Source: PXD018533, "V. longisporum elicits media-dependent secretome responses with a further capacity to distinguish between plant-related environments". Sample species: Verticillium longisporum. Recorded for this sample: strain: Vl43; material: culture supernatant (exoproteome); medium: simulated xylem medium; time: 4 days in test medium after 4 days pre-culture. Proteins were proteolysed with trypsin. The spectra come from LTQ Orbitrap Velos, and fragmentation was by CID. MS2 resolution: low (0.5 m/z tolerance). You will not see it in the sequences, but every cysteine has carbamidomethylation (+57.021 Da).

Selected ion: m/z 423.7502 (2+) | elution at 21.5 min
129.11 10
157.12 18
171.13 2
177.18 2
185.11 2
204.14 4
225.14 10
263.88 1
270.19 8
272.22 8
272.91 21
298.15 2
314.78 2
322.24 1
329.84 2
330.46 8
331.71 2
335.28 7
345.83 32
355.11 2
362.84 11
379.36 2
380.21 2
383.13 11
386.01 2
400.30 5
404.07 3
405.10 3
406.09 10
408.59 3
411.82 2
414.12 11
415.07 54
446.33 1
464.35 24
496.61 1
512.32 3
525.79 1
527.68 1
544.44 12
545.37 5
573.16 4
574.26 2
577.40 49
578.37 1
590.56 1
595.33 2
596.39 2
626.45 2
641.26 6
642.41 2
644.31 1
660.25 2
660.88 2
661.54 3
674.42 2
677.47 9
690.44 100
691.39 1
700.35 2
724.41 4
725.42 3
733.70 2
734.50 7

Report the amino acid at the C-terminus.
K = lysine.

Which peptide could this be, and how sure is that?
GVLIESTK
ID confidence: secure
Alternatives: none in contention

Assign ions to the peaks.
690.44 y6 | 415.07 prec-H2O++ | 577.40 y5 | 345.83 y6++ | 464.35 y4 | 157.12 b2 | 383.13 b4 | 129.11 a2 or y1-H2O | 270.19 b3 | 335.28 y3 | 512.32 b5 | 700.35 b7 | 578.37 y5 isotope | 691.39 y6 isotope